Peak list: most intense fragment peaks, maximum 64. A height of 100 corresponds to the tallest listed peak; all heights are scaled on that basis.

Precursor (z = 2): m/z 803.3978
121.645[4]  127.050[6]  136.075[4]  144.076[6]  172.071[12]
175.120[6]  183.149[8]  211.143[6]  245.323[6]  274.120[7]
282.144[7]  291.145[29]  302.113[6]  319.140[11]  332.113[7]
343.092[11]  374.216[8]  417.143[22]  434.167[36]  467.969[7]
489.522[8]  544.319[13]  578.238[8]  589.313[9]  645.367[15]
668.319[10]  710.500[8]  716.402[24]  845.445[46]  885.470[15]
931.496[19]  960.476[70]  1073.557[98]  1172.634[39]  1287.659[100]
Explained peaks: a1+ = 144.076 | b1+ = 172.071 | y1+ = 175.120 | a2+ = 291.145 | b2-NH3+ = 302.113 | b2+ = 319.140 | y3+ = 374.216 | b3-NH3+ = 417.143 | b3+ = 434.167 | y5+ = 544.319 | y6+ = 645.367 | y7+ = 716.402 | y8+ = 845.445 | y9+ = 960.476 | y10+ = 1073.557 | y11+ = 1172.634 | y12+ = 1287.659
Rank 1: [Carbamidomethyl]-NFDVLDEATGLAQR (prob. 70%) / anything else (prob. 30%)
Measured neutral mass: 1604.781 Da

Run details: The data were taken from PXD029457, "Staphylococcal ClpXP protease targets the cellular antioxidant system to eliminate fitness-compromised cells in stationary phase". Source organism: Staphylococcus aureus. Digest: trypsin. Spectra from Orbitrap Fusion Lumos.